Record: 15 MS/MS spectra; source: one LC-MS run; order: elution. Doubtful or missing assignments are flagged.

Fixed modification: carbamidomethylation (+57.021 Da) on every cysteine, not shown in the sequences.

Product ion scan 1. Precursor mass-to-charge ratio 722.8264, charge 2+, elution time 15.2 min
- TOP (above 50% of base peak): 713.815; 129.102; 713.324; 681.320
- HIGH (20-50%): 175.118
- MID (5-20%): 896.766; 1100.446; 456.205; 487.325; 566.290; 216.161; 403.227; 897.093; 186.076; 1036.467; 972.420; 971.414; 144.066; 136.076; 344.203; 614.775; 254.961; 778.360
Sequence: QSKEEM(+15.99)EYVER picked at isotope +1 (confidence 0.99)
Explained intensity: 55%
Annotation: 175.118 (y1), 403.227 (y3), 566.290 (y4), 971.414 (y7), 1100.446 (y8), 614.775 (y9 2+), 456.205 (b4-NH3), 713.324 (prec-H2O 2+), 713.815 (prec-NH3 2+), 136.076 (imm. Y), 972.420 (y7 M+1)

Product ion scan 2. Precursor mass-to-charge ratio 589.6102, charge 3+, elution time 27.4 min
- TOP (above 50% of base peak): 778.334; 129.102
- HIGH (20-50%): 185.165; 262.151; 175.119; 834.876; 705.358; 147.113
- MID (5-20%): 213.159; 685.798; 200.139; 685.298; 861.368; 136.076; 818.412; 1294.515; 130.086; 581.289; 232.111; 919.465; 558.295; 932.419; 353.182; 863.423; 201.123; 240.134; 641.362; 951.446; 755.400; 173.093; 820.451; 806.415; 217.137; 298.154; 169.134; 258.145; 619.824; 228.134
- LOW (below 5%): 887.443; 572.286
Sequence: LDRESMEAEPM(+15.99)QVSK picked at isotope +1 (confidence 0.85)
Explained intensity: 27%
Annotation: 147.113 (y1), 705.358 (y6), 353.182 (y6 2+), 861.368 (b7), 932.419 (b8), 129.102 (y1-H2O), 130.086 (y1-NH3), 641.362 (y6-CH4SO), 201.123 (a2)

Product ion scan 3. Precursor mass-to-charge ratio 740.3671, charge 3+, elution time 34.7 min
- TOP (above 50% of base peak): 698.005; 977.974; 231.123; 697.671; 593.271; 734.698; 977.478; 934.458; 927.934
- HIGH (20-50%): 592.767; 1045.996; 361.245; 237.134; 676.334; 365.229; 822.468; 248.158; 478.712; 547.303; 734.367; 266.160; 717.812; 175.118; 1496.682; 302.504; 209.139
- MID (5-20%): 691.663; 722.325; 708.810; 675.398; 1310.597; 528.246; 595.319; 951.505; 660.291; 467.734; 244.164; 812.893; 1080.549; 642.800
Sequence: YRAPDHSEVEVPFGDKDQK picked at isotope +2 (confidence 0.60)
Annotation: 934.458 (y8), 467.734 (y8 2+), 478.712 (b8 2+), 528.246 (b9 2+), 592.767 (b10 2+), 593.271 (b10 2+ M+1)

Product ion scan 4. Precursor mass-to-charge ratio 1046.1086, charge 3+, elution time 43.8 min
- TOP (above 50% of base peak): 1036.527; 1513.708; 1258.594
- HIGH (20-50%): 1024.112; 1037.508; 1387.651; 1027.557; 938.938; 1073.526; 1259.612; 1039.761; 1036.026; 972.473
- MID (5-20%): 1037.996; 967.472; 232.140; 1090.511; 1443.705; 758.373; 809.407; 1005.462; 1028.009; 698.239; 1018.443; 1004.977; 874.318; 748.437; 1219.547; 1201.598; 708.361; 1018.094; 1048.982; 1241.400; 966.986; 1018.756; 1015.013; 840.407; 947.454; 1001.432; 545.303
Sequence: CTVGCHGMHSDQ(+0.98)SYKEGQTYTYALEGR (confidence 0.40); else CTVGCHGMHSDQSYKEGQTYTYALEGR picked at isotope +1 (confidence 0.35)
Annotation (first sequence): 232.140 (y2), 545.303 (y5), 708.361 (y6), 809.407 (y7), 972.473 (y8), 1073.526 (y9), 1201.598 (y10), 1258.594 (y11), 1387.651 (y12), 758.373 (y13 2+), 1005.462 (y17 2+), 1048.982 (y18 2+), 938.938 (y16-H2O 2+)

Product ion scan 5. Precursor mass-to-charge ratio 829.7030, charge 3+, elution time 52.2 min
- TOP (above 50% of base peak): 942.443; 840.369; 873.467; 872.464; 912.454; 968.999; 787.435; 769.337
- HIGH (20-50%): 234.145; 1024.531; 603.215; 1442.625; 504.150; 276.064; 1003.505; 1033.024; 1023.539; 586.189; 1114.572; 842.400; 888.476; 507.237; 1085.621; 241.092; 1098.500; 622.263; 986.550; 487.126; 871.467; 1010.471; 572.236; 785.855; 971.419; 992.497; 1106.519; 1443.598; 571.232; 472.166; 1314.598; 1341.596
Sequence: CDNNVAELKTCGNGLAFDASDSK picked at isotope +1 (confidence 0.99)
Explained intensity: 45%
Annotation: 234.145 (y2), 507.237 (y5), 622.263 (y6), 769.337 (y7), 840.369 (y8), 1010.471 (y10), 1341.596 (y13), 1442.625 (y14), 785.855 (y15 2+), 842.400 (y16 2+), 942.443 (y18 2+), 276.064 (b2), 504.150 (b4), 603.215 (b5), 1106.519 (y11-H2O), 487.126 (b4-NH3), 586.189 (b5-NH3)

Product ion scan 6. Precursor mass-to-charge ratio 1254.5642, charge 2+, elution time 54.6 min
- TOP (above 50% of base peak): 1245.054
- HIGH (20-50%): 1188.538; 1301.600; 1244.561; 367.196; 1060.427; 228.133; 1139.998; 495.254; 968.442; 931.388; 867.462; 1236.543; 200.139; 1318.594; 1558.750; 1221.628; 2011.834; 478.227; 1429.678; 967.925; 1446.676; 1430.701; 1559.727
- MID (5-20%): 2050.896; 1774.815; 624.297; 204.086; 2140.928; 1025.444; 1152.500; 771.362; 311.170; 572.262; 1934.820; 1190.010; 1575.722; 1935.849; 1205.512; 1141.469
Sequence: NLTQDCSEEKLKECFEQYGK picked at isotope +2 (confidence 0.99)
Explained intensity: 74%
Annotation: 367.196 (y3), 495.254 (y4), 624.297 (y5), 771.362 (y6), 931.388 (y7), 1060.427 (y8), 1188.538 (y9), 1301.600 (y10), 1558.750 (y12), 1774.815 (y14), 1934.820 (y15), 967.925 (y15 2+), 1025.444 (y16 2+), 1139.998 (y18 2+), 228.133 (b2), 572.262 (b5), 1205.512 (b10), 1318.594 (b11), 1446.676 (b12), 1575.722 (b13), 2011.834 (b16), 478.227 (y4-NH3), 311.170 (b3-H2O), 1429.678 (b12-NH3), 200.139 (a2), 1244.561 (prec-H2O 2+), 1245.054 (prec-NH3 2+)

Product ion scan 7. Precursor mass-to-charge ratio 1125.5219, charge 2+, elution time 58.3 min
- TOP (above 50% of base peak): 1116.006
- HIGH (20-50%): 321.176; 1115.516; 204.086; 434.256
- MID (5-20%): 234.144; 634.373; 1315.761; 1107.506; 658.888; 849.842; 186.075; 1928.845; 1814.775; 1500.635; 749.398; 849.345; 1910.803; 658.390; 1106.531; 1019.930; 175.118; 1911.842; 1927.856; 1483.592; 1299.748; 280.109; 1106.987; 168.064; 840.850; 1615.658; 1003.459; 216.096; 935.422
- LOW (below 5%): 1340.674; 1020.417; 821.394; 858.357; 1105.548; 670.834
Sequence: QSIYDEEREYADDTVISSK picked at isotope +2 (confidence 0.90)
Explained intensity: 64%
Annotation: 234.144 (y2), 321.176 (y3), 434.256 (y4), 634.373 (y6), 749.398 (y7), 821.394 (y14 2+), 216.096 (b2), 858.357 (b14 2+), 1814.775 (b15), 1927.856 (b16), 1003.459 (b8-H2O), 849.345 (b14-H2O 2+), 849.842 (b14-NH3 2+), 1910.803 (b16-NH3), 1115.516 (prec-H2O 2+), 1116.006 (prec-NH3 2+), 1928.845 (b16 M+1)

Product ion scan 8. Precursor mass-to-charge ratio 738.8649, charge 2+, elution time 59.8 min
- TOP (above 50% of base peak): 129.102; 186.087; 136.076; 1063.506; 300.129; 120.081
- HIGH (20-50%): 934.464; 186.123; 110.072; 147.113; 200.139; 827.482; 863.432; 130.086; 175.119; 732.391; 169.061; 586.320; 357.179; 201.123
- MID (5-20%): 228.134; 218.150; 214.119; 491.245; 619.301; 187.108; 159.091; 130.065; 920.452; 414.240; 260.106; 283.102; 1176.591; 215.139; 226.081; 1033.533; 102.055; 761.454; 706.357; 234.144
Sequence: GQNIEAMLQSADAK picked at isotope +1 (confidence 0.99)
Explained intensity: 58%
Annotation: 147.113 (y1), 218.150 (y2), 491.245 (y5), 619.301 (y6), 732.391 (y7), 863.432 (y8), 934.464 (y9), 1063.506 (y10), 1176.591 (y11), 186.087 (b2), 300.129 (b3), 129.102 (y1-H2O), 130.086 (y1-NH3), 200.139 (y2-H2O), 201.123 (y2-NH3), 169.061 (b2-NH3), 283.102 (b3-NH3), 228.134 (internal NI), 357.179 (internal NIE), 102.055 (imm. E)

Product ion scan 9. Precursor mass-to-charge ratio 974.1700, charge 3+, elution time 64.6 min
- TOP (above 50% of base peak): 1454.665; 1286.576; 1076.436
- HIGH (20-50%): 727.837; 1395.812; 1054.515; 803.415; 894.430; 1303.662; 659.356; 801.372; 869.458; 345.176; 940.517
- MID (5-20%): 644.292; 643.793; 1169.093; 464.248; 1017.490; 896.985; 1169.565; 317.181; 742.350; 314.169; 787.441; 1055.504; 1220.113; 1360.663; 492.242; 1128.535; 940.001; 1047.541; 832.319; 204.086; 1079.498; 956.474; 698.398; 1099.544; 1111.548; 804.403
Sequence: VVDPATNEDVSGPNQPGELLVKGPQVMK picked at isotope +2 (confidence 0.25); else VVDPATNEDVSGPN(+0.98)QPGELLVKGPQVMK picked at isotope +1 (confidence 0.20); else VVDPATN(+0.98)EDVSGPNQPGELLVKGPQVMK picked at isotope +1 (confidence 0.10); else VVDPATNEDVSGPNQ(+0.98)PGELLVKGPQVMK picked at isotope +1 (confidence 0.05)
Annotation (first sequence): 659.356 (y6), 787.441 (y7), 1395.812 (y13), 698.398 (y13 2+), 940.001 (y18 2+), 1360.663 (y26 2+), 314.169 (b3), 464.248 (b5-H2O)

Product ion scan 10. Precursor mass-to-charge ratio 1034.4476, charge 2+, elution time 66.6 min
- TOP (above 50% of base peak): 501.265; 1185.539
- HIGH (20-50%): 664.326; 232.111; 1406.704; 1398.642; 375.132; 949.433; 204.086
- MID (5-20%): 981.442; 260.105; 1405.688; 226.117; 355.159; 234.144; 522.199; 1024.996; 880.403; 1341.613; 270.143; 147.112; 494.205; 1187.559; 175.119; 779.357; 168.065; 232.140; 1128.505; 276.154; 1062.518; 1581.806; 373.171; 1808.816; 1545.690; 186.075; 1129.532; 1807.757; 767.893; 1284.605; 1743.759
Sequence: CVDFM(+15.99)GGVGFTTDYPQEK picked at isotope +1 (confidence 0.99)
Explained intensity: 67%; Species: Nasonia vitripennis
Annotation: 147.112 (y1), 276.154 (y2), 501.265 (y4), 664.326 (y5), 779.357 (y6), 880.403 (y7), 981.442 (y8), 1128.505 (y9), 1185.539 (y10), 1284.605 (y11), 1341.613 (y12), 1398.642 (y13), 1545.690 (y14), 1807.757 (y16), 260.105 (b2), 375.132 (b3), 522.199 (b4), 232.111 (a2), 494.205 (a4), 226.117 (internal PQ), 355.159 (internal PQE)

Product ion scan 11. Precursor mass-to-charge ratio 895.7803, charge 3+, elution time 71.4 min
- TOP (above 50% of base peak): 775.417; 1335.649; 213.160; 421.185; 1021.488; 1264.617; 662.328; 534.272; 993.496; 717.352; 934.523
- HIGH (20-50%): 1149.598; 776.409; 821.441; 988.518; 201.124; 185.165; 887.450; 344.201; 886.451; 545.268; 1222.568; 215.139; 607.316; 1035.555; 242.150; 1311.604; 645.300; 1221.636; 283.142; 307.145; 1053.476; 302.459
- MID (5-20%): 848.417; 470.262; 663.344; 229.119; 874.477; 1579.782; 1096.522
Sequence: KYSEVTLLTGEEDETNVLQINCK picked at isotope +2 (confidence 0.99)
Explained intensity: 38%
Annotation: 307.145 (y2), 421.185 (y3), 534.272 (y4), 662.328 (y5), 775.417 (y6), 874.477 (y7), 988.518 (y8), 607.316 (b5), 821.441 (b7), 934.523 (b8), 1035.555 (b9), 1221.636 (b11), 848.417 (b15 2+), 645.300 (y5-NH3)

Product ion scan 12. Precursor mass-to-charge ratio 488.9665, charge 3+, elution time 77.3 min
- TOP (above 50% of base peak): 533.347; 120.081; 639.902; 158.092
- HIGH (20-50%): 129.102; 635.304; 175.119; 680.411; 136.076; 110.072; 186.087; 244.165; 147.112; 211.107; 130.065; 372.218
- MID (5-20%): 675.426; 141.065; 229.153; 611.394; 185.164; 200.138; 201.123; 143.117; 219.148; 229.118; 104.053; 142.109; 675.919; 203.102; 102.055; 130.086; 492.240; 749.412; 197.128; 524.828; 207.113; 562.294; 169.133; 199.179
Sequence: NAGGVPALINLLRR picked at isotope +1 (confidence 0.90)
Explained intensity: 33%
Annotation: 175.119 (y1), 533.347 (y9 2+), 611.394 (y11 2+), 639.902 (y12 2+), 675.426 (y13 2+), 186.087 (b2), 158.092 (a2)

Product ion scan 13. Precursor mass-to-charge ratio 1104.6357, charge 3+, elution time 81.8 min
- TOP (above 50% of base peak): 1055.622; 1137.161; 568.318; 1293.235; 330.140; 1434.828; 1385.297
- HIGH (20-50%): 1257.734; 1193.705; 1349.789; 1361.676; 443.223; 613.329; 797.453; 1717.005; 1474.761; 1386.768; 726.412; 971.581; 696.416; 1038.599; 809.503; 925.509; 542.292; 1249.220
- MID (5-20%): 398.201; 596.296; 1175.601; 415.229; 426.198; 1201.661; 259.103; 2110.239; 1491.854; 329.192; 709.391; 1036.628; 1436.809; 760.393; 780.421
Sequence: SGNAIVALAQIYPAPKPVEIEIQVLKPAAPGR picked at isotope +1 (confidence 0.99)
Explained intensity: 88%; Species: Nasonia vitripennis
Annotation: 329.192 (y3), 568.318 (y6), 696.416 (y7), 809.503 (y8), 1036.628 (y10), 1717.005 (y16), 971.581 (y18 2+), 2110.239 (y20), 1055.622 (y20 2+), 1137.161 (y21 2+), 1193.705 (y22 2+), 1257.734 (y23 2+), 1293.235 (y24 2+), 1349.789 (y25 2+), 1385.297 (y26 2+), 1434.828 (y27 2+), 259.103 (b3), 330.140 (b4), 443.223 (b5), 542.292 (b6), 613.329 (b7), 726.412 (b8), 797.453 (b9), 925.509 (b10), 1038.599 (b11), 1201.661 (b12), 1491.854 (b29 2+), 1249.220 (y23-NH3 2+), 426.198 (b5-NH3), 596.296 (b7-NH3), 709.391 (b8-NH3), 780.421 (b9-NH3), 415.229 (a5)

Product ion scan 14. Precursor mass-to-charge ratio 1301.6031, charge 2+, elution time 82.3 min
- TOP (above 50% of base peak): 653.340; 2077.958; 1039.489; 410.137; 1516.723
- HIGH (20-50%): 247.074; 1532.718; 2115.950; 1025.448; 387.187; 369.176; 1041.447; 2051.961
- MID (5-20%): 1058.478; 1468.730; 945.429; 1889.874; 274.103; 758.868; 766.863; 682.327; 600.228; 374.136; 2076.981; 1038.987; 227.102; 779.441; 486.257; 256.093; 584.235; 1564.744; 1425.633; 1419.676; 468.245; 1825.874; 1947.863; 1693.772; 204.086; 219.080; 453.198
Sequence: DGTIVPEPEM(+15.99)PPPTVPMDYSWAR picked at isotope +1 (confidence 0.85)
Explained intensity: 45%; Species: Nasonia vitripennis
Annotation: 682.327 (y5), 1025.448 (y8), 1419.676 (y12), 1516.723 (y13), 758.868 (y13 2+), 945.429 (y16 2+), 2115.950 (y18), 1058.478 (y18 2+), 274.103 (b3), 387.187 (b4), 486.257 (b5), 2051.961 (y18-CH4SO), 256.093 (b3-H2O), 369.176 (b4-H2O), 468.245 (b5-H2O), 374.136 (internal PEM(+15.99)), 410.137 (internal MDY), 453.198 (internal PEPE), 600.228 (internal PEPEM(+15.99))

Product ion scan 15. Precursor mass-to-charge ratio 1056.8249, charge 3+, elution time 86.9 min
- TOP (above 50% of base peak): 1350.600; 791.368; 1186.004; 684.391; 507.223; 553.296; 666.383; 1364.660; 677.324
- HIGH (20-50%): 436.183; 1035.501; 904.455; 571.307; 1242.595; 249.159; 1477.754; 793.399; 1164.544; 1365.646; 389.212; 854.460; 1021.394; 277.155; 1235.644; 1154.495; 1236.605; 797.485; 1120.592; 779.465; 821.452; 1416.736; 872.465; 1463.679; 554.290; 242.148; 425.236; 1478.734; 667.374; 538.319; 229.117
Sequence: IDLQTIIPDTTGM(+15.99)ECIGEEMINGLACEK picked at isotope +1 (confidence 0.90)
Explained intensity: 61%; Species: Nasonia vitripennis
Annotation: 436.183 (y3), 507.223 (y4), 677.324 (y6), 791.368 (y7), 904.455 (y8), 1035.501 (y9), 1164.544 (y10), 1350.600 (y12), 1463.679 (y13), 1186.004 (y21 2+), 229.117 (b2), 571.307 (b5), 684.391 (b6), 797.485 (b7), 553.296 (b5-H2O), 554.290 (b5-NH3), 666.383 (b6-H2O), 667.374 (b6-NH3), 779.465 (b7-H2O), 242.148 (internal LQ)

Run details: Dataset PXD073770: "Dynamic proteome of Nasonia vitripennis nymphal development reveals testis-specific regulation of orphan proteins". Source organism: Nasonia vitripennis. Cleaved with trypsin. Acquisition instrument: Q Exactive HF.